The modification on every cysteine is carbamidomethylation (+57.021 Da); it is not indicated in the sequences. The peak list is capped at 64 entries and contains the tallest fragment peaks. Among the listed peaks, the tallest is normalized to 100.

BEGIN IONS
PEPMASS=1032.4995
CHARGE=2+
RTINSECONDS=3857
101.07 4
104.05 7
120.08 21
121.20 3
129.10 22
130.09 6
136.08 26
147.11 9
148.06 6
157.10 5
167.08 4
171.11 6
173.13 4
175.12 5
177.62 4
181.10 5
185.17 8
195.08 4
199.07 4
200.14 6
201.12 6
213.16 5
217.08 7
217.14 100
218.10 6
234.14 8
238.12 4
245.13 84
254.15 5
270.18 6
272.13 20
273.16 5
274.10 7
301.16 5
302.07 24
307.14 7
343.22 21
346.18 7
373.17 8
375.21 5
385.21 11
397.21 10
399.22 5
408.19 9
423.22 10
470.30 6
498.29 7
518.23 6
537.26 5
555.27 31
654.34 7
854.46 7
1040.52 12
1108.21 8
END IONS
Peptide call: MLVGDTPFYADSLVGTYSK (fairly confident, 90%)
Chemical formula: C94H142N20O30S; Explained intensity: 71%; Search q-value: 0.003; Peptide ends: one end was not made by the enzyme
Fragment annotation: 147.11 is y1, 234.14 is y2, 397.21 is y3, 555.27 is y5, 654.34 is y6, 854.46 is y8, 1040.52 is y10, 245.13 is b2, 129.10 is y1-H2O, 130.09 is y1-NH3, 217.14 is a2, 157.10 is int(VG), 173.13 is int(SL-CO), 185.17 is int(LV-CO), 199.07 is int(DT-H2O), 201.12 is int(SL), 213.16 is int(LV), 217.08 is int(DT), 270.18 is int(LVG), 272.13 is int(VGD), 274.10 is int(GDT), 373.17 is int(VGDT), 385.21 is int(LVGD), 408.19 is int(PFY), 104.05 is Imm-M, 120.08 is Imm-F, 136.08 is Imm-Y

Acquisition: Species sampled: Mus musculus. Protease for the digest: trypsin. The instrument was Q Exactive HF.